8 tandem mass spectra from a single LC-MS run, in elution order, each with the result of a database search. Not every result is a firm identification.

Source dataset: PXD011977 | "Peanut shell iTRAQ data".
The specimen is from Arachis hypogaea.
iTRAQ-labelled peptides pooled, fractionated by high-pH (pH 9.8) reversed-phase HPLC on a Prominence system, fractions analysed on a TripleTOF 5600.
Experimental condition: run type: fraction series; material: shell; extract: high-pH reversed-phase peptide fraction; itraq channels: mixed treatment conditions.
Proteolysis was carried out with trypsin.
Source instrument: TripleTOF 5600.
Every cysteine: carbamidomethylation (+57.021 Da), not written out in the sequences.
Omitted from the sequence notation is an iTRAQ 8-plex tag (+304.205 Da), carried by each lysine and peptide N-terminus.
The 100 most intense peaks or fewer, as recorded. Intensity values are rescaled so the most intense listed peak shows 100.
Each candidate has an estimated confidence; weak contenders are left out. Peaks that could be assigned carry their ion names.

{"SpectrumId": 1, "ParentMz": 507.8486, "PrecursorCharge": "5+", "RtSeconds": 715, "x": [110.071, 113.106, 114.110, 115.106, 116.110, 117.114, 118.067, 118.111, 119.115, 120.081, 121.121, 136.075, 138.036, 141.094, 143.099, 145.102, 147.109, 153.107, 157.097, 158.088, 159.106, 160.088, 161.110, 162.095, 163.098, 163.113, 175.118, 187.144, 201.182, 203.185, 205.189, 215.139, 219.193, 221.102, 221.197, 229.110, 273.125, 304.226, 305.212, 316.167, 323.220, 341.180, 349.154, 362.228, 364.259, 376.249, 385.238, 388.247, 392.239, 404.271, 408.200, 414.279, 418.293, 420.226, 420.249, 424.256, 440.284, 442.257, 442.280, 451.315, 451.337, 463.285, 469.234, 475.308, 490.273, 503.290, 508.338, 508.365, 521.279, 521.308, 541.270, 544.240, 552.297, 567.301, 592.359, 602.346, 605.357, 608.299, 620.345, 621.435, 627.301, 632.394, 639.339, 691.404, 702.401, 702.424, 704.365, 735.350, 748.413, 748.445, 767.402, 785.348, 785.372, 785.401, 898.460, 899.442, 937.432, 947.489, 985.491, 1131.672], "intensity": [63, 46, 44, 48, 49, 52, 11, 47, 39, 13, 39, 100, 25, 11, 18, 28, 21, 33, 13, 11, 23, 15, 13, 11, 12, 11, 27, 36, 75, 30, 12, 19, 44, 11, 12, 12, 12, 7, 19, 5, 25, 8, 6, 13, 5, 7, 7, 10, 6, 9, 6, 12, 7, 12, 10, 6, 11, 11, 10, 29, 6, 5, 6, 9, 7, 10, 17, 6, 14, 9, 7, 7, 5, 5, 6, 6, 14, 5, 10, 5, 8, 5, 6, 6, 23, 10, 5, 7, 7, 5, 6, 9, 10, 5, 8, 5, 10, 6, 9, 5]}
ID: not identified

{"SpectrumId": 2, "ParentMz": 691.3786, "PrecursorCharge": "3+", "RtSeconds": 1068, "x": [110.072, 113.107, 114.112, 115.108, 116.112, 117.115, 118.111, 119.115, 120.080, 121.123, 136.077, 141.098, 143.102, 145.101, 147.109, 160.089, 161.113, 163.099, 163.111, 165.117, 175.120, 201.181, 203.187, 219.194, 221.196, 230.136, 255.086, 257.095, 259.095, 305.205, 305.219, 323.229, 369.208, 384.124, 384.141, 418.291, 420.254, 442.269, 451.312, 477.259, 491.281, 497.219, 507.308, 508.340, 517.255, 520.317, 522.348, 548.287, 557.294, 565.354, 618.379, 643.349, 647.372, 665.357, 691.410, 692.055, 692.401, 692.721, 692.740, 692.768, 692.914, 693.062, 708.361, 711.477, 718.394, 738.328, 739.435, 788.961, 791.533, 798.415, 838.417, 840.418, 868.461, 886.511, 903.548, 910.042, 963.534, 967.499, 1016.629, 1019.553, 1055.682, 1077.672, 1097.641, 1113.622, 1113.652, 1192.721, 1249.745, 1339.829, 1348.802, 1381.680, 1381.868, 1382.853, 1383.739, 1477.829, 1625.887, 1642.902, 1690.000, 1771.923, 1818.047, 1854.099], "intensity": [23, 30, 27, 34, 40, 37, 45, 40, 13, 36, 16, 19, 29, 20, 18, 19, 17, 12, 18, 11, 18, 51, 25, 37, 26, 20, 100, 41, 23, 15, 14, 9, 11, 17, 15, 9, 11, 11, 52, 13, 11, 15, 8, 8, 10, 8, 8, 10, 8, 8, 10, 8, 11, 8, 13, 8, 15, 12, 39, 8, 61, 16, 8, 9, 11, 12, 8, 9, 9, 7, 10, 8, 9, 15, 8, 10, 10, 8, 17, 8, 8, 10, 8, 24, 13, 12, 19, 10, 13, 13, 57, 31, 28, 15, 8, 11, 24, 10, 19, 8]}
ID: not identified

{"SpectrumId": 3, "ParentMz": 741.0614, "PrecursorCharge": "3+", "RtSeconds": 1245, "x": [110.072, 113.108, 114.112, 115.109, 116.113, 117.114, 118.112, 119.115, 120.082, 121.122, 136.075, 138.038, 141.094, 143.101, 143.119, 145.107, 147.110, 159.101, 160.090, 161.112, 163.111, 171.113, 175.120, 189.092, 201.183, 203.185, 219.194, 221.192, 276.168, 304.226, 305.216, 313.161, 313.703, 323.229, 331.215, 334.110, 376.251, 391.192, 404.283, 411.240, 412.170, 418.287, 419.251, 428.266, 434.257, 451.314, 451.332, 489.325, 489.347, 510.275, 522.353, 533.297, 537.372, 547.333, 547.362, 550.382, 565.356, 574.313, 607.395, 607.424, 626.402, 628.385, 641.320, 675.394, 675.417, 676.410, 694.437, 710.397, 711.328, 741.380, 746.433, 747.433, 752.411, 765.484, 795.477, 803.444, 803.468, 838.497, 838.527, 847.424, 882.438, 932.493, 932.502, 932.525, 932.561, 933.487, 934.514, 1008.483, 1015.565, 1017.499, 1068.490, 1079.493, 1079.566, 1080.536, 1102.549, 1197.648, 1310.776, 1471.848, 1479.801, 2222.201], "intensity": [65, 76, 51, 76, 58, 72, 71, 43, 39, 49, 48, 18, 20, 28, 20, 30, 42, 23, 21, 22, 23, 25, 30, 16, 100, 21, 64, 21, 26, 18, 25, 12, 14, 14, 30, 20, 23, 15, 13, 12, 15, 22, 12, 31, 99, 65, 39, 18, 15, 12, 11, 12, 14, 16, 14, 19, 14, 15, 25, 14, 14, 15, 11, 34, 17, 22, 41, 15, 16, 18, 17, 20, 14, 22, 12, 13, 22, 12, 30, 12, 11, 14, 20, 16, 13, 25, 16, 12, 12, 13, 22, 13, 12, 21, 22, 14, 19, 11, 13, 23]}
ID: unidentified

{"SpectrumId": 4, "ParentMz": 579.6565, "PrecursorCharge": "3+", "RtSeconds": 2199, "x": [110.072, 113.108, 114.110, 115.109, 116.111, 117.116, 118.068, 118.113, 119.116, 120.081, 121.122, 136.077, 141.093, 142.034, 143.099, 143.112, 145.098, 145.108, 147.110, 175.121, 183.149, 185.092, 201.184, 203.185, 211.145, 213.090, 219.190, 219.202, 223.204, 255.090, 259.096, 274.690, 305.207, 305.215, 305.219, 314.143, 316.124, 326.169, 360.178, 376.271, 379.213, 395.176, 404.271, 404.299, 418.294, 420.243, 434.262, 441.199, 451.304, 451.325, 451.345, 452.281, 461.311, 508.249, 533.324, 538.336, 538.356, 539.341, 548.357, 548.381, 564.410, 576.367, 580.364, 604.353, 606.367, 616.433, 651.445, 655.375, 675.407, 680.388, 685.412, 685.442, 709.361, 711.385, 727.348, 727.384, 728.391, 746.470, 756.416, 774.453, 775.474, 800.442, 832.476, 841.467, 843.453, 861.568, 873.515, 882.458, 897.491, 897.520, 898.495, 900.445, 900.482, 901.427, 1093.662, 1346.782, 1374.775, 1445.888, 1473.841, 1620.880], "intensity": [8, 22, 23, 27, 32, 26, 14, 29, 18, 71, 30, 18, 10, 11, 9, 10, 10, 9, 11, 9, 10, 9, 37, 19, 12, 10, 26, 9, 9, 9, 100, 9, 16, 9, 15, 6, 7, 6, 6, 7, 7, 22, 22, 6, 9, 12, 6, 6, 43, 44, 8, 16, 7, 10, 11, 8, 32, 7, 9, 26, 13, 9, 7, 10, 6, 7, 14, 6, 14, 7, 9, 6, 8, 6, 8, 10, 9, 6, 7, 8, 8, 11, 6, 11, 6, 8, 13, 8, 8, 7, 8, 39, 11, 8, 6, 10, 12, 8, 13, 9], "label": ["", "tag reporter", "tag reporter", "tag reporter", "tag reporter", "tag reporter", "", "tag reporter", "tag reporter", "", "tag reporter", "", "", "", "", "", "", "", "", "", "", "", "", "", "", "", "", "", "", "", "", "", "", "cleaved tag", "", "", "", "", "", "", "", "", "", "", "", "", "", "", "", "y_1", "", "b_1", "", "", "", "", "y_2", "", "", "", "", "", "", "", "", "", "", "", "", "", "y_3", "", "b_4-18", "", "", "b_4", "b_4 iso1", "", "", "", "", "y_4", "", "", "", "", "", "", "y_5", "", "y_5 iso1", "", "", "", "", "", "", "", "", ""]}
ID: FMSGLPDFSK (confidence 90%)
Matched intensity: 26%; Bonds covered: 7 of 9; Protein match: Phosphatidate cytidylyltransferase (Ahy_A04g021136, A0A445DJH5)

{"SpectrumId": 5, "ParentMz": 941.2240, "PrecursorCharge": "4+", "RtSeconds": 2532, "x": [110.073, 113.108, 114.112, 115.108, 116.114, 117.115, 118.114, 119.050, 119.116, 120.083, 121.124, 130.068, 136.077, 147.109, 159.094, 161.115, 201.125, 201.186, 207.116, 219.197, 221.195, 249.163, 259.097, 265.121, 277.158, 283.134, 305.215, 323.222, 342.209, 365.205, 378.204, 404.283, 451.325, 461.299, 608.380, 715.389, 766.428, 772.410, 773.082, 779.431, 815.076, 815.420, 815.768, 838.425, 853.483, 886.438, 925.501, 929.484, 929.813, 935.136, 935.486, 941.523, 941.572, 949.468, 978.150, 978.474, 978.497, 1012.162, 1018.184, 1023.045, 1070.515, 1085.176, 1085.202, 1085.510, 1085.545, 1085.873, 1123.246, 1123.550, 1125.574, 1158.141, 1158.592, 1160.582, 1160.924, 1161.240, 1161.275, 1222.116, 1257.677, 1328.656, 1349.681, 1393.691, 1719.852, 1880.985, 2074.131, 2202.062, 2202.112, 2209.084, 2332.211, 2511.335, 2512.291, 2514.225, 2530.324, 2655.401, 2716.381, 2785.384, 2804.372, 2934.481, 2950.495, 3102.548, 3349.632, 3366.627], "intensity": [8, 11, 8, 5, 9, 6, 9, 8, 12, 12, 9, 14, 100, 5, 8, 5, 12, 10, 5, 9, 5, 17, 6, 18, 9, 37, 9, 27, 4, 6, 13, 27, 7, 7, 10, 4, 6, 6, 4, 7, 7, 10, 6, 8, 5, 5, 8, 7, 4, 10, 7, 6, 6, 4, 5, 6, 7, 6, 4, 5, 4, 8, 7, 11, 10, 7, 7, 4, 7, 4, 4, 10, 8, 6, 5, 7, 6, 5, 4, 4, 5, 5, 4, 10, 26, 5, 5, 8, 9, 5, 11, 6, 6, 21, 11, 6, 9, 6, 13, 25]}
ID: not identified

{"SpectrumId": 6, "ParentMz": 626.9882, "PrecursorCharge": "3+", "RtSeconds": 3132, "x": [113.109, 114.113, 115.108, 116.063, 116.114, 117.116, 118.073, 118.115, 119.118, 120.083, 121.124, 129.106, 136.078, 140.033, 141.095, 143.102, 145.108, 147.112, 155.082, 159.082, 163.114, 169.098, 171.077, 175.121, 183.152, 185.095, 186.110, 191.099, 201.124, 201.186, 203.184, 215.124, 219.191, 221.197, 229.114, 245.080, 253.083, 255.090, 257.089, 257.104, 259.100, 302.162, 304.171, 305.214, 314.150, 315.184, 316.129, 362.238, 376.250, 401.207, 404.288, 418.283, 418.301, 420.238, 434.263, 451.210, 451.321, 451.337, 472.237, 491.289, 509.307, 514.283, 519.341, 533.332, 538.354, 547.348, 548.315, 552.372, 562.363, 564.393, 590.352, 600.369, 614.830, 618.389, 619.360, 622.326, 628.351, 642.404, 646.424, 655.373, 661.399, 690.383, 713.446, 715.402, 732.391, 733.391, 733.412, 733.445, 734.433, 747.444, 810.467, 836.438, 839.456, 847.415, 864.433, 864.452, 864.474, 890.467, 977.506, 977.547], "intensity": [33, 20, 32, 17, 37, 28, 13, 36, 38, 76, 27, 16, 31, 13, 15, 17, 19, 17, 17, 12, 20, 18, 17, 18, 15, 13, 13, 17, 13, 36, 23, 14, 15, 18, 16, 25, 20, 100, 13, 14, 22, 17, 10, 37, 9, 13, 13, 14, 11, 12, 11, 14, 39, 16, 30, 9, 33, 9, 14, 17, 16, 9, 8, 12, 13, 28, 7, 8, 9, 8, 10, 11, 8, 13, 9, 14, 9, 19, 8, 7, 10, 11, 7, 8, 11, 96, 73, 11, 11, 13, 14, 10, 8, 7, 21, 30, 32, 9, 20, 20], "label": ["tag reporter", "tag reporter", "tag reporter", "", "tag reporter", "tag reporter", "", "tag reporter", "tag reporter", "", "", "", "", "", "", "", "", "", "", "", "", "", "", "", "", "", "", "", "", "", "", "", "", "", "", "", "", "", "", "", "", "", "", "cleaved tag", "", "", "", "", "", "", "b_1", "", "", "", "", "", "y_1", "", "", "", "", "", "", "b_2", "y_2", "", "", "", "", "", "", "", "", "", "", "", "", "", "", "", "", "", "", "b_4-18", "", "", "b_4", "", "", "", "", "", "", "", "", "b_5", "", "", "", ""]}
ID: VEAEMNM[+15.9949]TDSK (confidence 70%); alternatively something unlisted (confidence 30%)

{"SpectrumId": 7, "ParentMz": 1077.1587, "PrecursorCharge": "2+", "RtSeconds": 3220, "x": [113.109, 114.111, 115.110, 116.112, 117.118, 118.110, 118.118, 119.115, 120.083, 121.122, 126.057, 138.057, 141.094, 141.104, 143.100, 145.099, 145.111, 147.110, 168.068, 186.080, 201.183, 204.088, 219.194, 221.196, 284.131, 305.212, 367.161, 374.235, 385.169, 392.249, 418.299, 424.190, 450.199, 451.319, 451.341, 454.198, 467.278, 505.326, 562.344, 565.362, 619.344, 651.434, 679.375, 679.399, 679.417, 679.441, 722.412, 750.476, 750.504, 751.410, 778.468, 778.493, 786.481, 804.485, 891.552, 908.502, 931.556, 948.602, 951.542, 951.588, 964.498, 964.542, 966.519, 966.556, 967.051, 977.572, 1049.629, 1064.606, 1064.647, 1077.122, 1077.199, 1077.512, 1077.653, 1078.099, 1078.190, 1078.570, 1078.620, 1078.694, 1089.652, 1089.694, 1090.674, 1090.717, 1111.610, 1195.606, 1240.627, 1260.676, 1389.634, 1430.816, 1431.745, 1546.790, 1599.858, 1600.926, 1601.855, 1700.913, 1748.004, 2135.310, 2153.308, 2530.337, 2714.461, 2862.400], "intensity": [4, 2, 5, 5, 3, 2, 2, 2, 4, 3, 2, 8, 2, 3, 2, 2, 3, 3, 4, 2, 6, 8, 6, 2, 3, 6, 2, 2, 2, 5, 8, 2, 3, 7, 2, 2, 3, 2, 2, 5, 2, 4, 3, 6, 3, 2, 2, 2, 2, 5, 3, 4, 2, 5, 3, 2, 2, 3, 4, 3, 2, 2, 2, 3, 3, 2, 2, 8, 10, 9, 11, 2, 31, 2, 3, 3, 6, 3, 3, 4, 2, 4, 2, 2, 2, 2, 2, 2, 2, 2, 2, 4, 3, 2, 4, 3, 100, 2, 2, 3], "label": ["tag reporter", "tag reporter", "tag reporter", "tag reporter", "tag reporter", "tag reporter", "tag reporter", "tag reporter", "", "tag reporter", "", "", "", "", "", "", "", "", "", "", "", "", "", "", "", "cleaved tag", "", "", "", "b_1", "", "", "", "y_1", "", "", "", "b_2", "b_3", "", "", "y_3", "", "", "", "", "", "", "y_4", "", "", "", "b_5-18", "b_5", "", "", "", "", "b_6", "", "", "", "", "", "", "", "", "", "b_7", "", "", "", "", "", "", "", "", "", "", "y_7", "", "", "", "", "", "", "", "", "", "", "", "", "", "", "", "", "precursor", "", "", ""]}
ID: SLGIEFIPLEVSLK (confidence 45%); alternatively SLGLEFIPLEVSLK (confidence 45%)

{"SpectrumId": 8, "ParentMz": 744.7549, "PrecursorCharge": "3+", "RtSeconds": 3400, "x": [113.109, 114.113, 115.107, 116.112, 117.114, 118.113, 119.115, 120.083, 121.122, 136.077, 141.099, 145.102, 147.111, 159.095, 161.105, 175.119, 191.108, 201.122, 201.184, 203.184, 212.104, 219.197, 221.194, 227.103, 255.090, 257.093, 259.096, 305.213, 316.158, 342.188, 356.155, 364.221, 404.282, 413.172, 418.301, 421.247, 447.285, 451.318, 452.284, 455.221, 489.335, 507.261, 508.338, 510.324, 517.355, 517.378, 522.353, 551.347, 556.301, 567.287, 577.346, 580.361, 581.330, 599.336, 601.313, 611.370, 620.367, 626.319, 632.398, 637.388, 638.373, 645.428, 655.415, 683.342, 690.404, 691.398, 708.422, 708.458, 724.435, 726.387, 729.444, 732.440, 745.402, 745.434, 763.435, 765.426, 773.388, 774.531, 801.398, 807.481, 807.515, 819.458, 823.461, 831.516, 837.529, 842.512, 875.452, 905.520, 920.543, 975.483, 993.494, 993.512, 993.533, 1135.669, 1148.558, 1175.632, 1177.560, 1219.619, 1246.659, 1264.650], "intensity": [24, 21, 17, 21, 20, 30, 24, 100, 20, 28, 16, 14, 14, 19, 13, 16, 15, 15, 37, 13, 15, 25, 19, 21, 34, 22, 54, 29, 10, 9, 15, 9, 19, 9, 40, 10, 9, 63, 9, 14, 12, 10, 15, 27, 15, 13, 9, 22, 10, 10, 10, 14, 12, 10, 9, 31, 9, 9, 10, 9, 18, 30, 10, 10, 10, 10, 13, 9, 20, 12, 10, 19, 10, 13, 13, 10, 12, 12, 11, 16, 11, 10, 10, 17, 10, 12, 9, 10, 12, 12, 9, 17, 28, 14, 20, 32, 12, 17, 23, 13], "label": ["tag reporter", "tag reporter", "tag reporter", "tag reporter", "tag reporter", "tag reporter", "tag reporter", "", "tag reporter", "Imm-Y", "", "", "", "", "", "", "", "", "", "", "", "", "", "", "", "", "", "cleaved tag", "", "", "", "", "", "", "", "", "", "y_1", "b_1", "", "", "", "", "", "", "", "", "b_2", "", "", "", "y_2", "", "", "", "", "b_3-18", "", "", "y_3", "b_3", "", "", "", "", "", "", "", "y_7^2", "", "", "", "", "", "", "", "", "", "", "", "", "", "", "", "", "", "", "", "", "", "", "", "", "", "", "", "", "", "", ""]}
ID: FVSM[+15.9949]YSQKGEK (confidence 70%); alternatively something unlisted (confidence 30%)